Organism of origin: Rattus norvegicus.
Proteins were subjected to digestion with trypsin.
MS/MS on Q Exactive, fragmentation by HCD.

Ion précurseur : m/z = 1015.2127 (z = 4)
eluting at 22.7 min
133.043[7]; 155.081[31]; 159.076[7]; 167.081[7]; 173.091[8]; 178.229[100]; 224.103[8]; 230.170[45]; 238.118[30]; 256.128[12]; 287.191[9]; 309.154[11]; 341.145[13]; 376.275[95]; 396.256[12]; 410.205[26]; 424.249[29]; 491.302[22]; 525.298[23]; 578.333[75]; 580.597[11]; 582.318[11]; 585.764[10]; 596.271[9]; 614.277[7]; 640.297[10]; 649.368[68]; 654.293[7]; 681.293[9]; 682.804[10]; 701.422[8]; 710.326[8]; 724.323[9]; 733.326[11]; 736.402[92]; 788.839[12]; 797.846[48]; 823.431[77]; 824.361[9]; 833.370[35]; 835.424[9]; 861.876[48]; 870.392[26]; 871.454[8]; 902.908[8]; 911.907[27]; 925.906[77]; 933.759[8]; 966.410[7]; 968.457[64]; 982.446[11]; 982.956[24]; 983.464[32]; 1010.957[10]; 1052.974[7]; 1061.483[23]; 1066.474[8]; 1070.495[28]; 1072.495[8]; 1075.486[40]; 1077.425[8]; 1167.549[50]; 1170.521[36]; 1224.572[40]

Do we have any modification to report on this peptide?
Yes. What should be reported: a TMT 6/10/11-plex tag on the N-terminus, deamidation on N8, carbamidomethylation on C32 and a TMT 6/10/11-plex tag on K38.

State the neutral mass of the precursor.
Computed: 4056.822 Da. Method: (m/z − 1.00728) × 4.

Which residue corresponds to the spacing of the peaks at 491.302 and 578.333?
The separation is 87.031, consistent with serine (S) at residue mass 87.032.

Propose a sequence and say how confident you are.
(+229.16)-GHTGPSSN(+0.98)SDHGTEAGQIGEPGTATGEAGPSC(+57.02)SSASDK(+229.16)
How sure: high
Other contenders: none in contention

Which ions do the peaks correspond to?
[(133.043, "imm(C(cam))"), (155.081, "int. GP"), (159.076, "int. TG"), (173.091, "int. TA"), (230.170, "cleaved tag"), (238.118, "int. TGP-H2O"), (256.128, "int. TGP"), (287.191, "b1"), (341.145, "int. GEPG"), (376.275, "y1"), (396.256, "a2"), (424.249, "b2"), (491.302, "y2"), (525.298, "b3"), (578.333, "y3"), (582.318, "b4"), (585.764, "b10++"), (649.368, "y4"), (654.293, "b11++"), (682.804, "b12++"), (724.323, "b13-H2O++"), (733.326, "b13++"), (736.402, "y5"), (788.839, "b14-H2O++"), (797.846, "b14++"), (823.431, "y6"), (824.361, "b15-H2O++"), (833.370, "b15++"), (835.424, "b7-H2O"), (861.876, "b16++"), (925.906, "b17++"), (968.457, "b8"), (982.446, "b18++"), (982.956, "b18++ M+1"), (983.464, "y7"), (1010.957, "b19++"), (1066.474, "b20-H2O++"), (1070.495, "y8"), (1075.486, "b20++"), (1167.549, "y9"), (1170.521, "b10"), (1224.572, "y10")]

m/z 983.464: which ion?
m/z 983.464: y7, the last 7 residues (CSSASDK), charge 1+.

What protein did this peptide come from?
Protein phosphatase 1G (Ppm1g, F1LNI5), residues 210 to 247.

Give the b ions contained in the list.
b1, b2, b3, b4, b8, b10, b11, b12, b13, b14, b15, b16, b17, b18, b19 and b20.

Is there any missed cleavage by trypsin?
No.